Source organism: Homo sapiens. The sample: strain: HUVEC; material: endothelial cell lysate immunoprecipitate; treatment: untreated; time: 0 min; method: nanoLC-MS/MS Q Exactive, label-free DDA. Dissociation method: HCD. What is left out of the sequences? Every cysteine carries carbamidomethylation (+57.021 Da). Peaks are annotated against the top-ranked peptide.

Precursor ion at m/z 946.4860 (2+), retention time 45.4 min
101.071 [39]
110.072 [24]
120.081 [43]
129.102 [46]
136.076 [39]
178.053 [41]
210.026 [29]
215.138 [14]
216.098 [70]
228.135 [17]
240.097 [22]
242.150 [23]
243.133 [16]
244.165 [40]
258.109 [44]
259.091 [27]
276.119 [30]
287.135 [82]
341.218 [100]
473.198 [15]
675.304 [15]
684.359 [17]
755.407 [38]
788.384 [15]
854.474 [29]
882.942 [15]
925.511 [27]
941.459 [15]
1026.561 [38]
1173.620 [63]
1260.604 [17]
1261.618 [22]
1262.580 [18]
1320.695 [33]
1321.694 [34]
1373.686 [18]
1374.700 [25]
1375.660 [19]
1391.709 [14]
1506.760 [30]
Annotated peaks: [(101.071, "imm Q"), (120.081, "imm F"), (129.102, "y1-H2O"), (216.098, "b2"), (242.150, "internal AVA"), (244.165, "y2"), (287.135, "b3"), (341.218, "y3"), (755.407, "y7"), (854.474, "y8"), (925.511, "y9"), (1026.561, "y10"), (1173.620, "y11"), (1320.695, "y12"), (1321.694, "y12 M+1"), (1374.700, "y13-NH3"), (1506.760, "y14")]
Interpretation: TNAVDAFFTAVATNQPPK, probability 99%
Modifications: none | Elemental formula: C85H130N22O27 | Calculated mass: 1890.9476 Da | Mass error: +5.2 ppm | From protein: Breast cancer anti-estrogen resistance protein 1 (BCAR1, P56945) | Location: 759-776 | Taxon: Homo sapiens | Measured neutral mass: 1890.957 Da